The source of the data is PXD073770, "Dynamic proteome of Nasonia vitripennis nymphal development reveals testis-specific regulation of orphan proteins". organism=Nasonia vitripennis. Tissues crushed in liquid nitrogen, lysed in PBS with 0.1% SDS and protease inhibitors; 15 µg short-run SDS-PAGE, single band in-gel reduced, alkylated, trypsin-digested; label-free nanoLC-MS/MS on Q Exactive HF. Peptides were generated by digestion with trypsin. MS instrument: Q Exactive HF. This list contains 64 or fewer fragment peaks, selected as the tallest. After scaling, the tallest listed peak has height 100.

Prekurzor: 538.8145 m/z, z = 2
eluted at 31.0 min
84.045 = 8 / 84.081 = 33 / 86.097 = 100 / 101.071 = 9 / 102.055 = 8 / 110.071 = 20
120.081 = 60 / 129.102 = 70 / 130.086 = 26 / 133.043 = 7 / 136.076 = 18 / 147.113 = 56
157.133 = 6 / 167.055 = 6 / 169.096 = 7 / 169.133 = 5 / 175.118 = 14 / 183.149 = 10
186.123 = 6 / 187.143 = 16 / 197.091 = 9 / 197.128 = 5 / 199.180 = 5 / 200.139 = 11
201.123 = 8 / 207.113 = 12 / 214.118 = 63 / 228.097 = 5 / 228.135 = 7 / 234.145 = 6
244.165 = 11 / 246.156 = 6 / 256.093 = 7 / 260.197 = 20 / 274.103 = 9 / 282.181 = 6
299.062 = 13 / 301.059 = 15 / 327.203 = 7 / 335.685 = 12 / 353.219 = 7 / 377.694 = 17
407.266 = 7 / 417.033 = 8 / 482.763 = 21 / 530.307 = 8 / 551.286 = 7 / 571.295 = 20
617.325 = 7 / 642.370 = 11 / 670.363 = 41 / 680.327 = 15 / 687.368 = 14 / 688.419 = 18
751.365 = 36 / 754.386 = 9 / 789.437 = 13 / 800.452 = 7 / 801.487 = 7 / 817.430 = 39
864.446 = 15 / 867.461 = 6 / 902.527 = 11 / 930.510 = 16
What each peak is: y1+ +K = 147.113, y2+ +I = 260.197, y3+ +F = 407.266, b6+ = 571.295, b7+ +V = 670.363, b7++ = 335.685, b8+ +F = 817.430, b9+ +I = 930.510, y1-H2O+ = 129.102, y1-NH3+ = 130.086, a7+ = 642.370, a8+ = 789.437, immonium K-NH3 = 84.081, immonium L/I = 86.097, immonium F = 120.081
Sequence: RSGVGNVFIK
Probability correct: 90%
Monoisotopic mass: 1075.6138 Da | Explained intensity: 48% | Protein match: Polyadenylate-binding protein (100113726, A0A7M7J6Q0) | Taxon: Nasonia vitripennis | Neutral mass: 1075.614 Da | Residues whose order the peaks leave open: R1-N6
Apparently also in the isolation window: VNIAEAM[Oxidation]VSK (2+), giving b2+ = 214.118, y2+ = 234.145, b3+ = 327.203, y5+ = 551.286, y6+ = 680.327, y7+ = 751.365, y8+ = 864.446